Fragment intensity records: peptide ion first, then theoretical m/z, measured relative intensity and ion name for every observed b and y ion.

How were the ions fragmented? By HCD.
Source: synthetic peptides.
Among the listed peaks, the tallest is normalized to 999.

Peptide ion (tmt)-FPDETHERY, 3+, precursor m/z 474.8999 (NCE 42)
182.081 / 30 "y1"
302.646 / 180 "y4(2+)"
338.182 / 170 "y2"
353.169 / 20 "y5(2+)"
377.239 / 999 "b1"
467.225 / 350 "y3"
474.291 / 30 "b2"
543.259 / 20 "b7(2+)"
589.318 / 719 "b3"
604.284 / 270 "y4"
705.331 / 90 "y5"
718.361 / 120 "b4"
819.409 / 20 "b5"
834.374 / 40 "y6"
949.401 / 40 "y7"
1046.454 / 20 "y8"

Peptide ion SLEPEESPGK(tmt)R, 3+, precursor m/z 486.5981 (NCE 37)
175.119 / 70 "y1"
201.123 / 250 "b2"
330.166 / 10 "b3"
343.729 / 90 "y4(2+)"
387.245 / 250 "y5(2+)"
451.766 / 220 "y6(2+)"
516.288 / 220 "y7(2+)"
564.814 / 999 "y8(2+)"
629.335 / 190 "y9(2+)"
686.451 / 20 "y4"
773.483 / 20 "y5"
902.526 / 20 "y6"
1031.568 / 20 "y7"

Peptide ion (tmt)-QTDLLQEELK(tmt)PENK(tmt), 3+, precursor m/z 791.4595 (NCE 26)
574.303 / 200 "b3"
716.414 / 599 "y4"
828.982 / 999 "b10(2+)"
900.038 / 400 "y11(2+)"

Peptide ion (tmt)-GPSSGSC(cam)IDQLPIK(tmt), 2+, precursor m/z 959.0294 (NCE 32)
287.192 / 110 "b1"
376.276 / 470 "y1"
471.276 / 50 "b3"
489.360 / 30 "y2"
558.308 / 70 "b4"
586.413 / 999 "y3"
615.330 / 40 "b5"
699.497 / 130 "y4"
702.362 / 60 "b6"
815.937 / 60 "y13(2+)"
827.555 / 220 "y5"
862.393 / 110 "b7"
942.582 / 80 "y6"
975.477 / 70 "b8"
1055.666 / 30 "y7"
1090.504 / 470 "b9"
1215.697 / 30 "y8"
1218.562 / 310 "b10"
1302.729 / 20 "y9"
1331.646 / 390 "b11"
1359.750 / 40 "y10"
1428.699 / 20 "b12"
1446.782 / 20 "y11"
1541.783 / 70 "b13"
1630.867 / 30 "y13"

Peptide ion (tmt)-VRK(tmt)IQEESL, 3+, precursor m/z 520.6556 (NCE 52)
132.102 / 999 "y1"
219.134 / 492 "y2"
243.174 / 209 "b2(2+)"
329.239 / 671 "b1"
421.802 / 104 "b3(2+)"
478.344 / 388 "b4(2+)"
485.340 / 581 "b2"
542.374 / 75 "b5(2+)"
606.895 / 60 "b6(2+)"

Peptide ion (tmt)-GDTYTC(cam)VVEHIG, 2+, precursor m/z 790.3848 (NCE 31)
189.123 / 20 "y2"
287.192 / 10 "b1"
326.182 / 330 "y3"
327.184 / 30 "y6(2+)"
402.219 / 90 "b2"
503.266 / 40 "b3"
554.293 / 50 "y5"
653.362 / 10 "y6"
666.330 / 130 "b4"
696.327 / 999 "b10(2+)"
752.869 / 280 "b11(2+)"
767.377 / 150 "b5"
927.408 / 410 "b6"
1026.476 / 559 "b7"
1125.545 / 440 "b8"
1178.551 / 20 "y10"
1254.587 / 969 "b9"